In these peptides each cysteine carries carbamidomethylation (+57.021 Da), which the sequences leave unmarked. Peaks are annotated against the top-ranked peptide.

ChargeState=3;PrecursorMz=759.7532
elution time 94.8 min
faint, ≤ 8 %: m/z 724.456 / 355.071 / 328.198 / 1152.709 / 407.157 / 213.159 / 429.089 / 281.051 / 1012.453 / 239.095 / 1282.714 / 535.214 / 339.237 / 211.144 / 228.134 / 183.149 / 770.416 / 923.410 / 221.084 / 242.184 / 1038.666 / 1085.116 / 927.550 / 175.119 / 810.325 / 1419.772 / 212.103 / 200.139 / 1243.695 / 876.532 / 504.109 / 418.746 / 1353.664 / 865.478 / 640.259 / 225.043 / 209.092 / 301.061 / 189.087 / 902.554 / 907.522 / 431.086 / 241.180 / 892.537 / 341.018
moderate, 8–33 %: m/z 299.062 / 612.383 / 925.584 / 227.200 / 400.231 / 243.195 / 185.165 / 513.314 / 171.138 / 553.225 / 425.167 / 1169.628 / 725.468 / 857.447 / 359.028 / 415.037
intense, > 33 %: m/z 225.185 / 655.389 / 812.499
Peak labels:
mz,ion
175.12,y(1)
209.09,b(2)
400.23,y(3)
407.16,b(4)-H2O
425.17,b(4)
513.31,y(4)
535.21,b(5)-H2O
553.23,b(5)
612.38,y(5)
640.26,b(6)
725.47,y(6)
810.33,b(8)-H2O
812.50,y(7)
923.41,b(9)-H2O
925.58,y(8)
1012.45,b(10)
1038.67,y(9)
1152.71,y(10)
Shortlist:
  (pyro)-QPDTQSTSLAINILSIVLPQR, probability 99%
Elemental formula: C100H169N27O33 | Calculated monoisotopic mass: 2276.2376 Da | Precursor mass error: +0.1 ppm | Explained intensity: 31% | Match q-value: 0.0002 | Organism: Drosophila melanogaster | Order not fixed by the main ion series: Q1-P2, D3-T4, T7-A10, P19-Q20
Probable co-eluting peptide: LVPLKPTGELAASILLHLGAALSDPNAVVR (4+, m/z 759.70): b(2) 213.16, y(6) 655.39, y(7) 770.42, y(8) 857.45, y(12) 1169.63, y(13) 1282.71, y(14) 1419.77

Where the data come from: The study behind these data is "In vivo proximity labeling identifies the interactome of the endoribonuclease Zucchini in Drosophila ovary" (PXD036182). Organism of origin: Drosophila melanogaster. Enzyme: trypsin. Data were collected with HCD fragmentation on Orbitrap Eclipse.